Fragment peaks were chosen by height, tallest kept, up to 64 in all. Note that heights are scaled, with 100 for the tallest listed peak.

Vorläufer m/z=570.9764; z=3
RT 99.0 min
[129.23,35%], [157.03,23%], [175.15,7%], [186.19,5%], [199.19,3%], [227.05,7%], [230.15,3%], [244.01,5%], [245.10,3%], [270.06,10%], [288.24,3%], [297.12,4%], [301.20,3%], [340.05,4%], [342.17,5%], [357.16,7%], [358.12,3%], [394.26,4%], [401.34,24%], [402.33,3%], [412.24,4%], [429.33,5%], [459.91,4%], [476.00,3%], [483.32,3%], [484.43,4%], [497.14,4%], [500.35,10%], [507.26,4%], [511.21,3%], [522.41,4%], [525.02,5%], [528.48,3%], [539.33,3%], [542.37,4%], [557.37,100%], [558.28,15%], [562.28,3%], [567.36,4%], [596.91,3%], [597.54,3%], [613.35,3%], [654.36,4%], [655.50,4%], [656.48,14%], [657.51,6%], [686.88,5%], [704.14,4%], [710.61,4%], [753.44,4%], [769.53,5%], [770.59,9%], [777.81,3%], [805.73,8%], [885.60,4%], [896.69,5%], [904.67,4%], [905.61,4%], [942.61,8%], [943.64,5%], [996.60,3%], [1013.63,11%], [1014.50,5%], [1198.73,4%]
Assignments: y1 +R (175.15), y2 +L (288.24), y3 +L (401.34), y4 +V (500.35), y5 +G (557.37), y6 +V (656.48), y7 +N (770.59), y8 +D (885.60), y9 +G (942.61), y10 +A (1013.63), y10(2+) (507.26), y12 +GQ (1198.73), b1 +(carb)-L (157.03), y4-NH3 (483.32), y10-NH3 (996.60), a1 (129.23), a3 (357.16), a5 (542.37), y3 M+1 (402.33), y5 M+1 (558.28), y6 M+1 (657.51), y9 M+1 (943.64), y10 M+1 (1014.50)
Plausible peptides:
  (carb)-LLDQGQAGDNVGVLLR	moderate, 80%

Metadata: Material from Methylorubrum extorquens PA1 was analysed. Recorded for this sample: strain: PA1; material: bacterial cells. The protease used was trypsin. Instrument used: Orbitrap Fusion. Fragmentation used: HCD. Low-resolution MS/MS; allow 0.5 m/z on fragment masses.